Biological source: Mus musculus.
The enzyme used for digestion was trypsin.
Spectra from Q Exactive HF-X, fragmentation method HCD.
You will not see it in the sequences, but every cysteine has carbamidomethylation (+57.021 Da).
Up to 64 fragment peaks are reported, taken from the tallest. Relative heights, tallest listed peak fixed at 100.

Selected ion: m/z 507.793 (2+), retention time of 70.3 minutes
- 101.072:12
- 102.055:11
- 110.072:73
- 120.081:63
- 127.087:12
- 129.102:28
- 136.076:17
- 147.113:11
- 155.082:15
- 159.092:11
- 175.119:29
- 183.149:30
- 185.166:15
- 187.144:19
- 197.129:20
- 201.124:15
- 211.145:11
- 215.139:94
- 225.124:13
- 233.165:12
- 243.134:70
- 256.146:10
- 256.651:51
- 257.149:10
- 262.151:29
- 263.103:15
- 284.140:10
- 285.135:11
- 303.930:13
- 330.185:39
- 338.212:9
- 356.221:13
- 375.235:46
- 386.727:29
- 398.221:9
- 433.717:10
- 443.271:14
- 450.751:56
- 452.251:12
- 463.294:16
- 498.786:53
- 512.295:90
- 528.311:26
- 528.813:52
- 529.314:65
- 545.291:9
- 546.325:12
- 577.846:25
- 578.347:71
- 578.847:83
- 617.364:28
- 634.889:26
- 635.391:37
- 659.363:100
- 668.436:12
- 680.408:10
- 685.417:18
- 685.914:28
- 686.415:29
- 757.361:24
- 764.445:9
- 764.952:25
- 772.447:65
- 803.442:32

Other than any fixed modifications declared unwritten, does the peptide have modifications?
None to report.

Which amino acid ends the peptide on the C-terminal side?
The residue is arginine (R).

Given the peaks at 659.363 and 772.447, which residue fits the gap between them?
The distance between the peaks is 113.084, which fits the residue mass of leucine or isoleucine (L/I), 113.084.

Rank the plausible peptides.
ELLFHISR - very strong

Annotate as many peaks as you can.
175.119: y_1, 262.151: y_2, 375.235: y_3, 512.295: y_4, 256.651: y_4 2+, 659.363: y_5, 330.185: y_5 2+, 772.447: y_6, 386.727: y_6 2+, 443.271: y_7 2+, 243.134: b_2, 356.221: b_3, 225.124: b_2-H2O, 338.212: b_3-H2O, 102.055: a_1, 215.139: a_2, 498.786: precursor-H2O 2+, 201.124: IS internal, 285.135: FH internal, 398.221: LFH internal, 110.072: imm. H, 120.081: imm. F

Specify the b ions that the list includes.
b2 and b3.

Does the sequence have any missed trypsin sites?
No.

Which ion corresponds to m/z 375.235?
The identity of the m/z 375.235 peak is y_3: the last 3 residues (ISR), charge 1+.